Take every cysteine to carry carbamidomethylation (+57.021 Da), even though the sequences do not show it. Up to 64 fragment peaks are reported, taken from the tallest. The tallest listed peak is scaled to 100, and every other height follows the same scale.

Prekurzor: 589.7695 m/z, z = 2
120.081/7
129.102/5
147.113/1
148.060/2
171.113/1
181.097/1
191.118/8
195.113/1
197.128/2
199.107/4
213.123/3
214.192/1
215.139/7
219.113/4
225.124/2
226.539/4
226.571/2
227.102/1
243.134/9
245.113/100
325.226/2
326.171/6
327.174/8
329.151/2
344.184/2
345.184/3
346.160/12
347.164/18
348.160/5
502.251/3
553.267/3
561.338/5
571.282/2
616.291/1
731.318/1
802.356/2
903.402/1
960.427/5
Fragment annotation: y1 at 147.113, y4 at 502.251, y5 at 616.291, y6 at 731.318, y7 at 802.356, y9 at 960.427, b2 at 219.113, y1-H2O at 129.102, a2 at 191.118, imm(F) at 120.081
Assignment: AFGTADNPEEK (0.90)
Share of listed intensity explained: 15%; Bond coverage: 6 of 10; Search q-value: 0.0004

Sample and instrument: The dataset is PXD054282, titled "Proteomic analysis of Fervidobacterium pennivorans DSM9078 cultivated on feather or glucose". The origin of the sample is Fervidobacterium pennivorans DSM 9078. Conditions of this sample: strain: DSM 9078; genome: CP003260. The proteins underwent trypsin digestion. Run on Orbitrap Exploris 480.